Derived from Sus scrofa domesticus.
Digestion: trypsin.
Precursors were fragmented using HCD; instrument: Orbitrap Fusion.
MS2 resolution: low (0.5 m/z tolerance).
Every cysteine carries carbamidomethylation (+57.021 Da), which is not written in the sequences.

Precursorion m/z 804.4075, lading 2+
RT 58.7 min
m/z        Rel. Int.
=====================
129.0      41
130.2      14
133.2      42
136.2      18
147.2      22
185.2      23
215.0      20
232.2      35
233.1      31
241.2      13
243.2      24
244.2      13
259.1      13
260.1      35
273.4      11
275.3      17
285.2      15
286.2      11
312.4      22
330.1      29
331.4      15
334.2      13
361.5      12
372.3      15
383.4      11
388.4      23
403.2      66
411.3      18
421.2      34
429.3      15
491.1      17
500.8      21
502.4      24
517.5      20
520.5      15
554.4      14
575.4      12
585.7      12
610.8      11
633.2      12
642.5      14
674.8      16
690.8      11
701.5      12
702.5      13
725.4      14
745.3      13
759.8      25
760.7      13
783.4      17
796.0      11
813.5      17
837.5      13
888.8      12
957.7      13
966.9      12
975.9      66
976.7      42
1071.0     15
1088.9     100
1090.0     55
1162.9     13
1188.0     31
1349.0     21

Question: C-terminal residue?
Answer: That is lysine (K).

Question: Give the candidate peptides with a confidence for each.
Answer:
1. EMCVLSELEELKK 0.99

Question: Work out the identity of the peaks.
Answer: {"y1": 147.2, "y2": 275.3, "y3": 388.4, "y4": 517.5, "y6": 759.8, "y7": 888.8, "y8": 975.9, "y9": 1088.9, "y10": 1188.0, "y11++": 674.8, "b3": 421.2, "b4": 520.5, "y8-H2O": 957.7, "b2-H2O": 243.2, "b3-H2O": 403.2, "b4-H2O": 502.4, "b6-H2O": 702.5, "y6 iso1": 760.7, "y8 iso1": 976.7, "y9 iso1": 1090.0}

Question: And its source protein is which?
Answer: Adhesion G protein-coupled receptor F1 (ADGRF1, A0A4X1V3F9), residues 314 to 326; number of other genes with the same peptide: 13.